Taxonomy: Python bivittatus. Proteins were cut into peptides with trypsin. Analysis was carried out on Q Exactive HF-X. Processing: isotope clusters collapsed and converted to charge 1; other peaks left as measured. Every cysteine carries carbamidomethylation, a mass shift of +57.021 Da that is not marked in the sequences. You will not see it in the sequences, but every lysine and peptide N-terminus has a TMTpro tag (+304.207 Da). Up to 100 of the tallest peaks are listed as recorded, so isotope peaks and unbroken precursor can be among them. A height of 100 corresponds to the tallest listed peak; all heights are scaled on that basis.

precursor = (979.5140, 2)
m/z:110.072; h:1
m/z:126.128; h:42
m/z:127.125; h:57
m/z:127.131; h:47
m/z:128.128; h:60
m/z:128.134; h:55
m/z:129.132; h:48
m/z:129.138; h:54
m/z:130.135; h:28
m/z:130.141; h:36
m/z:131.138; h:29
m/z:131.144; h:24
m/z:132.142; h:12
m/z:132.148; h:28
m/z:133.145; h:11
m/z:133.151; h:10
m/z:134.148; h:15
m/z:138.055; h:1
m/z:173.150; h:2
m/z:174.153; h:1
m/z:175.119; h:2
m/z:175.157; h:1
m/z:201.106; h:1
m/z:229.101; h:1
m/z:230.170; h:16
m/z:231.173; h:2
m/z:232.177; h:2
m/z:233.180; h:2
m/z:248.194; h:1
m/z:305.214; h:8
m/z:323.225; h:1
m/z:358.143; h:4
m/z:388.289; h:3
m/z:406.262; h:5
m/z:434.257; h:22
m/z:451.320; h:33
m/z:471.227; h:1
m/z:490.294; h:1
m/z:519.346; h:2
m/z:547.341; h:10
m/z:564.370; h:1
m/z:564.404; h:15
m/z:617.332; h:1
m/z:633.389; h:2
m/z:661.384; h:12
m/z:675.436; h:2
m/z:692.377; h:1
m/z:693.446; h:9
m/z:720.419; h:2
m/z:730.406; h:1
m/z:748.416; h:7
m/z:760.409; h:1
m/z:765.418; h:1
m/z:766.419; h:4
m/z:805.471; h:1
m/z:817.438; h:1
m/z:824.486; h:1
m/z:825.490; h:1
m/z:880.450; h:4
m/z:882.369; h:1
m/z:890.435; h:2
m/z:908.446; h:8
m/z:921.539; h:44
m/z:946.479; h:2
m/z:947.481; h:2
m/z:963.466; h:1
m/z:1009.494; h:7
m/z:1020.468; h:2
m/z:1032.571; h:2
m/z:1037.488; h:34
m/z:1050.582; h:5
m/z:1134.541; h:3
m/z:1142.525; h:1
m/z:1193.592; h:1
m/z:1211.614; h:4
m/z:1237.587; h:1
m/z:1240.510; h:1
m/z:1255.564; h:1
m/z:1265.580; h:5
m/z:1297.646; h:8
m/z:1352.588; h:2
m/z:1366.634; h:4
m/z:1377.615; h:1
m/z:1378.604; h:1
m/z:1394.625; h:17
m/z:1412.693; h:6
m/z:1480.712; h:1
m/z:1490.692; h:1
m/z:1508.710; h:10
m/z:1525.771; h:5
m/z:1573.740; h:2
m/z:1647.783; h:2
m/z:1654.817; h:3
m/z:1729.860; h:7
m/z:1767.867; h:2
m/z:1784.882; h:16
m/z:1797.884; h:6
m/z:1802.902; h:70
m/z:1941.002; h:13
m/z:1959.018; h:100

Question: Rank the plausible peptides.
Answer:
* ELNSCEPMEIK | 99%

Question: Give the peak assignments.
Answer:
- y1, 451.320
- y2, 564.404
- y3, 693.446
- y4, 824.486
- y5, 921.539
- y6, 1050.582
- y8, 1297.646
- b1, 434.257
- b2, 547.341
- b3, 661.384
- b4, 748.416
- b5, 908.446
- b6, 1037.488
- b7, 1134.541
- b8, 1265.580
- b9, 1394.625
- y3-18, 675.436
- y6-18, 1032.571
- y7-17, 1193.592
- b4-18, 730.406
- b5-18, 890.435
- b6-17, 1020.468
- b10-17, 1490.692
- a1, 406.262
- a2, 519.346
- a3, 633.389
- a4, 720.419
- a5, 880.450
- a6, 1009.494
- a8, 1237.587
- a9, 1366.634
- int PM-28, 201.106
- int PM, 229.101
- int EPM, 358.143
- int PMEI, 471.227
- intact tag, 305.214
- reporter ion, 126.128
- reporter ion, 127.125
- reporter ion, 127.131
- reporter ion, 128.128
- reporter ion, 128.134
- reporter ion, 129.132
- reporter ion, 129.138
- reporter ion, 130.135
- reporter ion, 130.141
- reporter ion, 131.138
- reporter ion, 131.144
- reporter ion, 132.142
- reporter ion, 132.148
- reporter ion, 133.145
- reporter ion, 133.151
- reporter ion, 134.148

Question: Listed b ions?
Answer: b1, b2, b3, b4, b5, b6, b7, b8 and b9.